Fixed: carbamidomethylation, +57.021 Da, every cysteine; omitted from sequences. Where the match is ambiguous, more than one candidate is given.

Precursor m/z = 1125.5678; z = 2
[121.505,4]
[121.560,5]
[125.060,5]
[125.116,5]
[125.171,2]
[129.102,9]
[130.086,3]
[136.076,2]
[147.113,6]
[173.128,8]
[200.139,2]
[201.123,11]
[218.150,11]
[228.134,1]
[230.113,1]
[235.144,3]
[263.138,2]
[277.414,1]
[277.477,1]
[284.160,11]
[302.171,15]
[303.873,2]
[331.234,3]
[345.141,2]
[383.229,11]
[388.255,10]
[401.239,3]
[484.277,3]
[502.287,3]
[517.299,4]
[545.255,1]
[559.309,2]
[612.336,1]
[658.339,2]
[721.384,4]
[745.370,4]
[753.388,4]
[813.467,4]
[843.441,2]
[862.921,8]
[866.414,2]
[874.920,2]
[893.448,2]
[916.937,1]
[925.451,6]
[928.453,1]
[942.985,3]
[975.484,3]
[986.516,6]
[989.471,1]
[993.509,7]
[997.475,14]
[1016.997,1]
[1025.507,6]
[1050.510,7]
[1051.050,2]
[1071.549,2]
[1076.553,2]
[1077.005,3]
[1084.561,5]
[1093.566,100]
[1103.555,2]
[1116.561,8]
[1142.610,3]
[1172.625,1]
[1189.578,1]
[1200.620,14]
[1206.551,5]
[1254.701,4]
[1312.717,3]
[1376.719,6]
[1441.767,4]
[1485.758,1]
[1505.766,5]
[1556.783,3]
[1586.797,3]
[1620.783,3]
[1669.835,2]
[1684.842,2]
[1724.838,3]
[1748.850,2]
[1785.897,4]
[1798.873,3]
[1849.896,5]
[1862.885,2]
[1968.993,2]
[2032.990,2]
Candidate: SITVTQDEGIRPSTTM[+15.9949]EGLAK
Assignment confidence: 99%
Formula: C93H160N26O36S; Theoretical neutral mass: 2249.1209 Da; Explained intensity: 77%; Protein match: 3-ketoacyl-CoA thiolase, peroxisomal (ACAA1, P09110); Location: 239-259; Organism: Homo sapiens; Neutral mass: 2249.121 Da; Stretches of unproven order: S1-I2, G9-R11, P12-T14
Annotated peaks: y1 (147.113), y2 (218.150), y3 (331.234), y4 (388.255), y5 (517.299), y10 (1050.510), y13 (1376.719), y14 (1505.766), y14++ (753.388), y15 (1620.783), y16 (1748.850), y16++ (874.920), y17 (1849.896), y17++ (925.451), y19++ (1025.507), b2 (201.123), b3 (302.171), b4 (401.239), b5 (502.287), b7 (745.370), b11 (1200.620), b14 (1485.758), b15 (1586.797), b17 (1862.885), b19 (2032.990), b19++ (1016.997), y1-H2O (129.102), y1-NH3 (130.086), y2-H2O (200.139), y10-CH4SO (986.516), y11-CH4SO (1142.610), y11-NH3 (1189.578), y13-CH4SO (1312.717), y14-CH4SO (1441.767), y14-CH4SO++ (721.384), y15-CH4SO (1556.783), y16-CH4SO (1684.842), y17-CH4SO (1785.897), y17-CH4SO++ (893.448), y17-NH3++ (916.937), y19-CH4SO++ (993.509), b3-H2O (284.160), b4-H2O (383.229), b5-H2O (484.277), b6-H2O (612.336), b16-CH4SO (1669.835), b17-CH4SO (1798.873), b19-CH4SO (1968.993), a2 (173.128), a11 (1172.625), prec-CH4SO++ (1093.566), prec-H2O++ (1116.561), int TQ (230.113), int TQD (345.141)

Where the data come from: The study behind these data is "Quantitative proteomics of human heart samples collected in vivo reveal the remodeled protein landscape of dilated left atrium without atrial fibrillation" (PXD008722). The sample was sourced from Homo sapiens. Sample conditions: material: right atrium biopsy; clinical group: mitral valve regurgitation; fraction: 10. Proteins were subjected to digestion with trypsin. Peptides were fragmented with HCD and the spectra were recorded on Q Exactive.